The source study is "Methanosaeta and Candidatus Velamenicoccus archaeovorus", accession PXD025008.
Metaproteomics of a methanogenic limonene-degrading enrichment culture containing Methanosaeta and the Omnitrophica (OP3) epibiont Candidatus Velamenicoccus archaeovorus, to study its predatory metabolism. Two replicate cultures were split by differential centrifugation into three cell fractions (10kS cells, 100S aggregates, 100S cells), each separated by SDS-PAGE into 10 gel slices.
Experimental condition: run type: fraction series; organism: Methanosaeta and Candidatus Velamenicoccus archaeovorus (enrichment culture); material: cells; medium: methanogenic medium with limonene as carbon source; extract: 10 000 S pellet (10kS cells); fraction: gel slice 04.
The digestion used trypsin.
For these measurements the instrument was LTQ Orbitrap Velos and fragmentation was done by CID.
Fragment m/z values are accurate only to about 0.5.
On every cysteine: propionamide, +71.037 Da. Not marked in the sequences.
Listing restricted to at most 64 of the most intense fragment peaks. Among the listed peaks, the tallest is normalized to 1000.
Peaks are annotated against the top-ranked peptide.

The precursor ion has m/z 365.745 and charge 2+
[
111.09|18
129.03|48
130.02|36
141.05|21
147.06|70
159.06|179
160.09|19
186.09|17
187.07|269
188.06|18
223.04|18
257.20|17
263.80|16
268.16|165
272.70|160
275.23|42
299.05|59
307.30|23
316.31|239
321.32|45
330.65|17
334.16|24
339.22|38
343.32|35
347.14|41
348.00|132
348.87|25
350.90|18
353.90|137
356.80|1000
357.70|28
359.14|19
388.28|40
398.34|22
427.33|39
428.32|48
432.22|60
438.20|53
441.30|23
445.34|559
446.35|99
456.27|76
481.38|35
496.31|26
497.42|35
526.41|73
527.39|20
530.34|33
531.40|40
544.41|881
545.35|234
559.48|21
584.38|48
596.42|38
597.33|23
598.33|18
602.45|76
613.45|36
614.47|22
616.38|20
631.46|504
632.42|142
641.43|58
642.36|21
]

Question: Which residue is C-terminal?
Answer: The residue is lysine (K).

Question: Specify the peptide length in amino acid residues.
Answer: It has 7 residues.

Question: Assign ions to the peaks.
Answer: 147.06 (y1 +K); 275.23 (y2 +K); 388.28 (y3 +I); 445.34 (y4 +G); 544.41 (y5 +V); 272.70 (y5^2); 631.46 (y6 +S); 316.31 (y6^2); 187.07 (b2 +VS); 343.32 (b4 +VG); 456.27 (b5 +I); 584.38 (b6 +K); 427.33 (y4-18); 526.41 (y5-18); 613.45 (y6-18); 268.16 (b3-18); 438.20 (b5-18); 159.06 (a2); 356.80 (parent-18^2); 446.35 (y4 iso1); 545.35 (y5 iso1); 632.42 (y6 iso1)

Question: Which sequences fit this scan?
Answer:
1. VSVGIKK (99%)

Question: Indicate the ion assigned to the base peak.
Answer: The peak at m/z 356.80 comes from parent-18^2, that is, the whole peptide after loss of water.